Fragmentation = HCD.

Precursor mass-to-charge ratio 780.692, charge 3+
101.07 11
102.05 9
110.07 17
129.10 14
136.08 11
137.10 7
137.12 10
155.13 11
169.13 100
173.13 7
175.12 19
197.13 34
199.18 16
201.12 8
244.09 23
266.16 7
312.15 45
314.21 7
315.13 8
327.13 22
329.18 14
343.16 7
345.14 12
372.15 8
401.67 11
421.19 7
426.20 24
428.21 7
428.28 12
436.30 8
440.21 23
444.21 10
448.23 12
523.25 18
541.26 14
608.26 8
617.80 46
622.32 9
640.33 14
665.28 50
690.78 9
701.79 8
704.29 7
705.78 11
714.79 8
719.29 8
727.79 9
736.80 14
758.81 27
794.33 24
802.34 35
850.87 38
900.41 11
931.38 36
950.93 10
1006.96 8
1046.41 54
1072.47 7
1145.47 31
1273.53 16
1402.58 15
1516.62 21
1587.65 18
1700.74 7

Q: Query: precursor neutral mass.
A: First m/z − 1.00728, then × 3: 2339.054 Da.

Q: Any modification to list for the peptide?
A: Yes, it carries carbamidomethylation on C17.

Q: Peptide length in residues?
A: Number of residues: 20.

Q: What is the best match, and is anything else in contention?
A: PVDQTVLANEQVDEHGC[+57.0215]SWR
Confidence in the match: very high, 99%

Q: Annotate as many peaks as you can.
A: 175.12: y(1); 448.23: y(3); 608.26: y(4); 665.28: y(5); 802.34: y(6); 401.67: y(6)^2; 931.38: y(7); 1046.41: y(8); 1145.47: y(9); 1273.53: y(10); 1402.58: y(11); 701.79: y(11)^2; 1516.62: y(12); 758.81: y(12)^2; 1587.65: y(13); 794.33: y(13)^2; 1700.74: y(14); 850.87: y(14)^2; 900.41: y(15)^2; 950.93: y(16)^2; 1072.47: y(18)^2; 197.13: b(2); 312.15: b(3); 440.21: b(4); 541.26: b(5); 640.33: b(6); 523.25: b(5)-18; 622.32: b(6)-18; 169.13: a(2); 173.13: TV-28 internal; 201.12: TV internal; 244.09: DQ internal; 314.21: TVL internal; 315.13: ANE internal; 327.13: DQT-18 internal; 329.18: QTV internal; 343.16: VDQ internal; 345.14: DQT internal; 372.15: NEQ internal; 428.21: LANE internal; 444.21: VDQT internal; 101.07: immonium Q; 102.05: immonium E; 110.07: immonium H

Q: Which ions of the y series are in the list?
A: y1, y3, y4, y5, y6, y7, y8, y9, y10, y11, y12, y13, y14, y15, y16 and y18.

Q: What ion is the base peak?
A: m/z 169.13 is labelled a(2), which refers to the first 2 residues (PV), charge 1+, minus CO.

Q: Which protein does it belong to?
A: Leucine--tRNA ligase, mitochondrial (LARS2, Q15031), residues 209 to 228.

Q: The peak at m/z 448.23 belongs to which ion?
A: For m/z 448.23, the assignment is y(3): the last 3 residues (SWR), charge 1+.